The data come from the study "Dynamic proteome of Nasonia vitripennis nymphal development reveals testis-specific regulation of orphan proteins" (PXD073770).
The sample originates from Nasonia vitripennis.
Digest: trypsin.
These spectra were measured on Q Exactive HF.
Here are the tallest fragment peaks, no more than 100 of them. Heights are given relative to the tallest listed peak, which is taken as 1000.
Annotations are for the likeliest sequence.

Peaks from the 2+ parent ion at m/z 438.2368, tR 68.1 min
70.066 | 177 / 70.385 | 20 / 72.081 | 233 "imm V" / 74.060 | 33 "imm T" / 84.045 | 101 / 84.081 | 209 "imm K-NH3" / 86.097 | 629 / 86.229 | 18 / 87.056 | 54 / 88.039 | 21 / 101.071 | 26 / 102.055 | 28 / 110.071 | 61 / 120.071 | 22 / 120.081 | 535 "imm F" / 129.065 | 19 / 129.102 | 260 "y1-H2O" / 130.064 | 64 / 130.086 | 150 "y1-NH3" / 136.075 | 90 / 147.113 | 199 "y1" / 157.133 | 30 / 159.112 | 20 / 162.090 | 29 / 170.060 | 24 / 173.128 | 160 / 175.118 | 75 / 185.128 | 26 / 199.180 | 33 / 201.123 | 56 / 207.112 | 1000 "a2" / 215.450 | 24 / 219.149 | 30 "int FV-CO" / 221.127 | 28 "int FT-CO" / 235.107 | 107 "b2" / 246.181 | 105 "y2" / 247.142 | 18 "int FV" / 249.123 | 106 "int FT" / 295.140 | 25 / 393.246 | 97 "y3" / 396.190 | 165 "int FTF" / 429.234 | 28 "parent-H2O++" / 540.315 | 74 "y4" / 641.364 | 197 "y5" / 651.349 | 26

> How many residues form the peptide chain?
It contains 7 residues.

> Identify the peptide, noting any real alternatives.
SFTFFVK
Est. probability: 99%
Other contenders: none in contention